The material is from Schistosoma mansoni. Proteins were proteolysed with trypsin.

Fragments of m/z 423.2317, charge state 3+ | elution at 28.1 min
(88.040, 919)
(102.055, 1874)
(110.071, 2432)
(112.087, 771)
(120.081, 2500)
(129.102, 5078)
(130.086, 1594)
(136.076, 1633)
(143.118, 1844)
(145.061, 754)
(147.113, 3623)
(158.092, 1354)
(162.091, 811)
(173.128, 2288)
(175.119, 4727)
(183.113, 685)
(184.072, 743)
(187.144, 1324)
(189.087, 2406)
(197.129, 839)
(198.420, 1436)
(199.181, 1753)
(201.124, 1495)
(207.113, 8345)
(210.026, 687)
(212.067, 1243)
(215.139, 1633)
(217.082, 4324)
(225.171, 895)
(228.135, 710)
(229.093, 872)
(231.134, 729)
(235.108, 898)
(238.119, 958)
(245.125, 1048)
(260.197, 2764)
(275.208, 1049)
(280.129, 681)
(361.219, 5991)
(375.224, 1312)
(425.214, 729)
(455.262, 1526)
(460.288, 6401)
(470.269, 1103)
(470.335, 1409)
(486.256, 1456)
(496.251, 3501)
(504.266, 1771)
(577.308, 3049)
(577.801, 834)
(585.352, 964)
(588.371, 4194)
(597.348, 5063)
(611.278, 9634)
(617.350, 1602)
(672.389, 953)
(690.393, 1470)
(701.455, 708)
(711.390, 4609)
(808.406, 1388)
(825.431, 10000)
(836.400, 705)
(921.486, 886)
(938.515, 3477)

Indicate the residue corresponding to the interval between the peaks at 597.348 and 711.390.
Gap: 114.042 | Match: asparagine (N) | Residue mass: 114.043

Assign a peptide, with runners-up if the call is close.
- LSELNNHVSVR - almost certain

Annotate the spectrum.
102.055,immonium E
110.071,immonium H
112.087,immonium R-NH3
158.092,y1-NH3
173.128,a2
175.119,y1
183.113,b2-H2O
201.124,b2
361.219,y3
460.288,y4
577.801,y10^2+
597.348,y5
711.390,y6
825.431,y7
921.486,y8-NH3
938.515,y8

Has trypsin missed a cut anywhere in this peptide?
Zero missed sites.